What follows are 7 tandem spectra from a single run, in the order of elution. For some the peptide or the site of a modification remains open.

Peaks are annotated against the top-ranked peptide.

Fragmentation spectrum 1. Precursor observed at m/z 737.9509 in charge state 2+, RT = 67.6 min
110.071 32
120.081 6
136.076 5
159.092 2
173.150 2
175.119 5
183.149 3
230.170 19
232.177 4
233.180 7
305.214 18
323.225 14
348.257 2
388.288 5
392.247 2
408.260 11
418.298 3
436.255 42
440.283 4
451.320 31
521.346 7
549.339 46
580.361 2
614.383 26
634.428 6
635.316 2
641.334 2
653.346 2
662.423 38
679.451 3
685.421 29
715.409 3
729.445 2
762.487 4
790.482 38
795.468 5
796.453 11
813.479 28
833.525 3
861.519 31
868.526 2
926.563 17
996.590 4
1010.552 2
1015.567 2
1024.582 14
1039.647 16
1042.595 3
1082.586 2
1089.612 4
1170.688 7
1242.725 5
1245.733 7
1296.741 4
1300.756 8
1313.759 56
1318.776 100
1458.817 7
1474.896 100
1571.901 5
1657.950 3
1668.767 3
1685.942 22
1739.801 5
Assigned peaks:
y1 +K(tmtpro)	451.32
y2 +Y	614.38
y3 +A	685.42
y4 +Q	813.48
y5 +I	926.56
y6 +L	1039.65
b1 +(tmtpro)-M	436.26
b2 +L	549.34
b3 +I	662.42
b4 +Q	790.48
b5 +A	861.52
b6 +Y	1024.58
y4-18	795.47
y4-17	796.45
a1	408.26
a2	521.35
a3	634.43
a4	762.49
a5	833.53
a6	996.59
parent-17^2	729.45
parent	1474.90
Y immonium	136.08
cleaved tag	305.21
Peptide: (tmtpro)-MLIQAYK(tmtpro), 99%
Mass error: -0.1 ppm

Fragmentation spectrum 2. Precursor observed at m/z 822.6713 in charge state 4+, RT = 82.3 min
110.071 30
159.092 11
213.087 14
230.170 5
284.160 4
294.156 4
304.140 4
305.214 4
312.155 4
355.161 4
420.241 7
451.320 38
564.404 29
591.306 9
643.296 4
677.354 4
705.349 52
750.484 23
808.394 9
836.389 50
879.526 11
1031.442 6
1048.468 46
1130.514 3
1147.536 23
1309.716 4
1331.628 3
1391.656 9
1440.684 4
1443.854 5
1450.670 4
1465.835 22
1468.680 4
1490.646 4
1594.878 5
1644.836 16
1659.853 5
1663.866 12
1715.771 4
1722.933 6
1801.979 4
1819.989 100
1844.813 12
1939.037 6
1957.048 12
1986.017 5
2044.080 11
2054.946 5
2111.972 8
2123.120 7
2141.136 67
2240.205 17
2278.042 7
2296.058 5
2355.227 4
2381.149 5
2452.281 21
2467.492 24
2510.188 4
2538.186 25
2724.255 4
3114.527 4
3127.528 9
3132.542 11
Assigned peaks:
y1 +K(tmtpro)	451.32
y2 +L	564.40
y3 +W	750.48
y4 +E	879.53
y10	1443.85
y11 +E(na)	1594.88
y12 +Q	1722.93
y13 +P	1819.99
y14 +H	1957.05
y15 +S	2044.08
y16 +P	2141.14
y17 +V	2240.21
y18 +D	2355.23
y19 +P	2452.28
b1 +(tmtpro)-D	420.24
b3 +NG	591.31
b4 +N	705.35
b5 +M	836.39
b7 +PD	1048.47
b8 +V	1147.54
b10 +PS	1331.63
b11 +H	1468.68
b14 +PQE(na)	1844.81
b16 +PL	2054.95
b17 +G	2111.97
b19 +PS	2296.06
b21 +LE	2538.19
b22 +W	2724.26
y13-18	1801.98
y14-18	1939.04
y16-18	2123.12
b7-17	1031.44
b8-17	1130.51
b11-18	1450.67
b19-18	2278.04
a4	677.35
a5	808.39
a11	1440.68
a21	2510.19
int PD	213.09
int VPS	284.16
int PDV	312.16
H immonium	110.07
W immonium	159.09
cleaved tag	305.21
Peptide: (tmtpro)-DNGNMPDVPSHPQEPLGPSLEWLK(tmtpro) and a sodium ion in place of a proton (+21.982 Da), position not fixed by the fragments, 45%; (tmtpro)-DNGNMPDVPSHPQEPLGPSLEWIK(tmtpro) + a sodium ion in place of a proton (+21.982 Da) (site open), 45%
The sequence fits with Ile and with Leu.

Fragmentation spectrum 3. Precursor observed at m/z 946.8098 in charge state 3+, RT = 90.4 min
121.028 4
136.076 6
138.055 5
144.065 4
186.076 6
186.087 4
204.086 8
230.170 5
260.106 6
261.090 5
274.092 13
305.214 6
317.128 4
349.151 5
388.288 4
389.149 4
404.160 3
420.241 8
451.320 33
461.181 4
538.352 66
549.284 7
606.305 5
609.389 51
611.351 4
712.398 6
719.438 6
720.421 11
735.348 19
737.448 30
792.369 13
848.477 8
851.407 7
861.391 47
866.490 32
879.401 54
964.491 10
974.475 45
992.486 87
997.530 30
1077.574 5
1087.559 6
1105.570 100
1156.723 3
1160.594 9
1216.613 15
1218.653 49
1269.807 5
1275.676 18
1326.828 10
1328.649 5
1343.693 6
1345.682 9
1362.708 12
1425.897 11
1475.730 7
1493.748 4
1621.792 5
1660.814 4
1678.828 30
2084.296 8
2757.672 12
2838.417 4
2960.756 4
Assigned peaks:
y1 +K(tmtpro)	451.32
y2 +S	538.35
y3 +A	609.39
y4 +Q	737.45
y5 +E	866.49
y6 +M	997.53
y7 +Y	1160.59
y9 +QG	1345.68
b1 +(tmtpro)-D	420.24
b2 +E	549.28
b3 +G	606.31
b4 +E	735.35
b5 +G	792.37
b6 +S	879.40
b7 +L	992.49
b8 +L	1105.57
b9 +L	1218.65
b10 +G	1275.68
b11 +S	1362.71
b12 +M	1493.75
b13 +Q	1621.79
b14 +G	1678.83
y4-18	719.44
y4-17	720.42
y5-18	848.48
y9-17	1328.65
b6-18	861.39
b7-18	974.48
b8-18	1087.56
b12-18	1475.73
b14-18	1660.81
a6	851.41
a7	964.49
a8	1077.57
parent	2838.42
int QG	186.09
int MQ	260.11
int ME	261.09
int MQG	317.13
int QGY	349.15
int MEQ	389.15
int GSMQ	404.16
Y immonium	136.08
cleaved tag	305.21
Peptide: (tmtpro)-DEGEGSLLLGSMQGYMEQASK(tmtpro), 99%
Mass error: +0.1 ppm

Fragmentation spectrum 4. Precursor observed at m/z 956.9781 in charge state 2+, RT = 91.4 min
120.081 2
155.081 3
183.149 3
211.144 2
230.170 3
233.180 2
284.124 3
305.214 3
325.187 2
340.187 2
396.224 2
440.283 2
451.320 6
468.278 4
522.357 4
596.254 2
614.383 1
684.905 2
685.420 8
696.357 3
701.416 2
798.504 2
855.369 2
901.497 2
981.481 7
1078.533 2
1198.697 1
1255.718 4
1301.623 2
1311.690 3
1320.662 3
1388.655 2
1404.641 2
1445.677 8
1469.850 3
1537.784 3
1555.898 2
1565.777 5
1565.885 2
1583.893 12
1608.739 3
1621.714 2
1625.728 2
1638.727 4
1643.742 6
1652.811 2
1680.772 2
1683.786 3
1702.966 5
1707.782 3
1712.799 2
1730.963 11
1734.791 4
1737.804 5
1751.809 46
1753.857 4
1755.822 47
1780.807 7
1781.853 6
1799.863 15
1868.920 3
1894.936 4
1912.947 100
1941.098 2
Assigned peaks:
y5	596.25
y8 +AST	855.37
y12	1301.62
y13 +S	1388.66
y14 +G	1445.68
b1 +(tmtpro)-Y	468.28
b12	1565.78
b13 +S	1652.81
b14 +E	1781.85
a1	440.28
a12	1537.78
a14	1753.86
parent	1912.95
cleaved tag	305.21
Peptide: (tmtpro)-YGSGYLLASTPESEL with a sodium ion in place of a proton (+21.982 Da) (unlocalised), 40%

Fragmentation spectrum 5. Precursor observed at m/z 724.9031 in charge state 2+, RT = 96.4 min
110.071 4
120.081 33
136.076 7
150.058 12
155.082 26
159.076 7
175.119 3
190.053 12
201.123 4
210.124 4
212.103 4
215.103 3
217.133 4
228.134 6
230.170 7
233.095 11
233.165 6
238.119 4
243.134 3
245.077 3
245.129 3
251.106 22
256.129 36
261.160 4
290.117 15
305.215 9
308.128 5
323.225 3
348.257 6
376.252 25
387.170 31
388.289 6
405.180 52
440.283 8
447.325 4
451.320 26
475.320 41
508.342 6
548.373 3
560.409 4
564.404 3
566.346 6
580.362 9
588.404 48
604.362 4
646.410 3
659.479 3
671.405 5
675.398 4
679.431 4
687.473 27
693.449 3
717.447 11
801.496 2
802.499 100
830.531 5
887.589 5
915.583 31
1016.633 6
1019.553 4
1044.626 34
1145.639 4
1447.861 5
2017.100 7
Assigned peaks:
y1 +M	150.06
y2 +T	251.11
y3 +G	308.13
y4 +P	405.18
b1 +(tmtpro)-A	376.25
b2 +V	475.32
b3 +L	588.40
b4 +V	687.47
b5 +D	802.50
b6 +L	915.58
b7 +E	1044.63
y2-18	233.10
y3-18	290.12
y4-18	387.17
a1	348.26
a2	447.33
a3	560.41
a4	659.48
a6	887.59
a7	1016.63
int PG	155.08
int GT	159.08
int VD	215.10
int PGT-18	238.12
int LE	243.13
int PGT	256.13
cleaved tag	305.22
Peptide: (tmtpro)-AVLVDLEPGTM, 99%
Mass error: -0.0 ppm

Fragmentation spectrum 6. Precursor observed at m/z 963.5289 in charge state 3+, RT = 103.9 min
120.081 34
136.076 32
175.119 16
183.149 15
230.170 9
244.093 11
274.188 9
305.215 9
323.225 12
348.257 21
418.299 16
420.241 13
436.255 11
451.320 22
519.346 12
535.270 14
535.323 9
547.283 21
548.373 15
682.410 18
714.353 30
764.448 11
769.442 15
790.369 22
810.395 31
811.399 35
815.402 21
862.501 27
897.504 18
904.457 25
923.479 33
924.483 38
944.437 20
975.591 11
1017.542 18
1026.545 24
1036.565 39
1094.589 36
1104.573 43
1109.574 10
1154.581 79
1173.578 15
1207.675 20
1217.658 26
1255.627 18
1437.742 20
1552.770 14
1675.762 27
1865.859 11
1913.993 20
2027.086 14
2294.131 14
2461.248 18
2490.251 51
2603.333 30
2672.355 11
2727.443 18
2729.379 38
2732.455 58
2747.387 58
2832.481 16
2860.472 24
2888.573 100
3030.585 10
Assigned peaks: nothing assigned
Peptide: no confident match

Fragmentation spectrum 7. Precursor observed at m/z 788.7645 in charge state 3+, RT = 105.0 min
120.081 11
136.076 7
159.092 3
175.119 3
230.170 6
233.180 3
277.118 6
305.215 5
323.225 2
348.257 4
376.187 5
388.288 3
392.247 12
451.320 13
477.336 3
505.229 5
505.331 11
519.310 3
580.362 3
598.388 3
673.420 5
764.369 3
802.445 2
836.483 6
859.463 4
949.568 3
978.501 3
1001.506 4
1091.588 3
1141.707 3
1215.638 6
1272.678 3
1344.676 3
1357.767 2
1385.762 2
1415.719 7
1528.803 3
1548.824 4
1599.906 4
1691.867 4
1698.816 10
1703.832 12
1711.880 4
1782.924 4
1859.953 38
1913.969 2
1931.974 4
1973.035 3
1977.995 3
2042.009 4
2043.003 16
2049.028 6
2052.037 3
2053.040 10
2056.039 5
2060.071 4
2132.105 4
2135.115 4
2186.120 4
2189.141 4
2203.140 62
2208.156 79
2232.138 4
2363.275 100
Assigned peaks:
y1 +K(tmtpro)	451.32
y8	1344.68
y9 +A	1415.72
y10 +L	1528.80
y11 +Y	1691.87
y13 +PA	1859.95
y14 +I	1973.04
b1 +(tmtpro)-S	392.25
b2 +I	505.33
b4 +PA	673.42
b5 +Y	836.48
b6 +L	949.57
b9 +AE(na)T	1272.68
b10 +L	1385.76
b11 +Y	1548.82
b12 +Y	1711.88
b13 +A	1782.92
b14 +M	1913.97
y14-17^2	978.50
a2	477.34
a10	1357.77
Y immonium	136.08
cleaved tag	305.22
Peptide: (tmtpro)-SIPAYLAETLYYAMK(tmtpro) + a sodium ion in place of a proton (+21.982 Da) (site open), 90%

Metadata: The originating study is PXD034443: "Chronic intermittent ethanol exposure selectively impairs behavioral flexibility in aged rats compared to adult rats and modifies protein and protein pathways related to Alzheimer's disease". The biological source of the sample is Rattus norvegicus. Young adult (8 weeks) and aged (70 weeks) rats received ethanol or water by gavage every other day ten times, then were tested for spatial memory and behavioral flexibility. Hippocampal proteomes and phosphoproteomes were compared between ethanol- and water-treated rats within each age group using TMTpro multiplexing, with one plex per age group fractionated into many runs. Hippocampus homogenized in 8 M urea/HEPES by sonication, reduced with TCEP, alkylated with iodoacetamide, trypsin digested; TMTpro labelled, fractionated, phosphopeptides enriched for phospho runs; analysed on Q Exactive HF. The sample: material: hippocampus; time: young adult (8 weeks old at start); tmt mix: ethanol gavage and water gavage rats; fraction: 22. Cleavage enzyme: trypsin. Source instrument: Q Exactive HF.